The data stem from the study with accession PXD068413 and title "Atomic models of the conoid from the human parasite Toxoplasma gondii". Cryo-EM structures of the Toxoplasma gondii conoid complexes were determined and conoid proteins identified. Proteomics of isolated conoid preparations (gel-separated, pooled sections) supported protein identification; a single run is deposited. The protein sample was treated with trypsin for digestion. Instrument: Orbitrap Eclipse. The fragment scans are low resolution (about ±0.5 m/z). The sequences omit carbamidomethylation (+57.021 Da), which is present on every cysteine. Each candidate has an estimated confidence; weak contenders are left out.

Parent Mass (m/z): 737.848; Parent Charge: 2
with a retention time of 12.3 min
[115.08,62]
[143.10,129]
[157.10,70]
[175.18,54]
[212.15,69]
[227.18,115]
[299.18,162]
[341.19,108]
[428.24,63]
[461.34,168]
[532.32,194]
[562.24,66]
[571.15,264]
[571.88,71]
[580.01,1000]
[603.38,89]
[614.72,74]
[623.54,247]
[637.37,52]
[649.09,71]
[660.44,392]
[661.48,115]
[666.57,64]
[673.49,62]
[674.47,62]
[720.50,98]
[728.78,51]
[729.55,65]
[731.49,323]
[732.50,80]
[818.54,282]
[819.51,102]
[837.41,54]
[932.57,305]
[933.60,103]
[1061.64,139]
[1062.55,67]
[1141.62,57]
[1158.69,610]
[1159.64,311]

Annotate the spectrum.
175.18 y1; 461.34 y4; 532.32 y5; 603.38 y6; 660.44 y7; 731.49 y8; 818.54 y9; 932.57 y10; 1061.64 y11; 1158.69 y12; 580.01 y12++; 623.54 y13++; 143.10 b2; 1141.62 y12-NH3; 571.15 y12-H2O++; 212.15 b3-H2O; 299.18 b4-H2O; 115.08 a2; 661.48 y7 iso1; 732.50 y8 iso1; 819.51 y9 iso1; 933.60 y10 iso1; 1062.55 y11 iso1; 1159.64 y12 iso1

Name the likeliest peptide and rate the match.
AASSPENSAGAAGTQR - high